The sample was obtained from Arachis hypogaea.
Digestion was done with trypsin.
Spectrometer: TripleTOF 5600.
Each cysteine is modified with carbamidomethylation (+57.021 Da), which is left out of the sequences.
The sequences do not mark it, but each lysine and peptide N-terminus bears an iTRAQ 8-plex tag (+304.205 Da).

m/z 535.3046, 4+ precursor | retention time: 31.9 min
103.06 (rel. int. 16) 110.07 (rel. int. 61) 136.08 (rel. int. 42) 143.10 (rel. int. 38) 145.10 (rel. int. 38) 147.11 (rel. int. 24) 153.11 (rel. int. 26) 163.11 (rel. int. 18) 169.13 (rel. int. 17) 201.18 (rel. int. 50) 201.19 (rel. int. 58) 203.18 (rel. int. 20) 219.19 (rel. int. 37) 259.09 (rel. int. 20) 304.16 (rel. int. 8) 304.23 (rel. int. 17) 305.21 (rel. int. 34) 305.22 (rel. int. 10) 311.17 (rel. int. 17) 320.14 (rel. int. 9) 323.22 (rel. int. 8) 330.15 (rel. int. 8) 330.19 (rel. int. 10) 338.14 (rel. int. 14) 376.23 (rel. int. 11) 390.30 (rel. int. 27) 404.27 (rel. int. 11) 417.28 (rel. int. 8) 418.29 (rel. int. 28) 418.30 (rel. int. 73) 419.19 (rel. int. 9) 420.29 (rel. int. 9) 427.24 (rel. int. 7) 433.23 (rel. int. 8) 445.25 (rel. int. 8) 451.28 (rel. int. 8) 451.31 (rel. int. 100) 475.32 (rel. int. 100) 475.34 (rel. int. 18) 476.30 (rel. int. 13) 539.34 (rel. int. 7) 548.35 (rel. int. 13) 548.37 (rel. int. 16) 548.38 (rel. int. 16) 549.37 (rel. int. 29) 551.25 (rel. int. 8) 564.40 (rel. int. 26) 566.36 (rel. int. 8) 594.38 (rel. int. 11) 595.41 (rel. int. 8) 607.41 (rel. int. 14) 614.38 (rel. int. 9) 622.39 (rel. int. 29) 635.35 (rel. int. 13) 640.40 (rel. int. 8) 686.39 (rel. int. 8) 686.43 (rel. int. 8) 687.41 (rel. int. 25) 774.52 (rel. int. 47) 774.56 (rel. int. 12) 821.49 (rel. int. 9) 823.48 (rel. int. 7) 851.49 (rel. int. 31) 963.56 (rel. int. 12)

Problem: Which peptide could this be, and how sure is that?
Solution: IGFFNNETHPLLK 99%

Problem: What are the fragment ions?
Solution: 110.07 imm H | 305.21 intact tag | 390.30 a1+ | 418.30 b1+ | 451.31 y1+ | 475.32 b2+ | 564.40 y2+ | 594.38 a3+ | 622.39 b3+ | 774.52 y4+ | 823.48 y11-H2O++

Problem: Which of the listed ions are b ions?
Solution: b1, b2 and b3.

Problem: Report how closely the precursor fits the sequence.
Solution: By calculation the m/z is 535.3109, which means an error of -11.8 ppm.

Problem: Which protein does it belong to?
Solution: Uncharacterized protein (Ahy_A01g001768, A0A445EPD7), residues 938 to 950.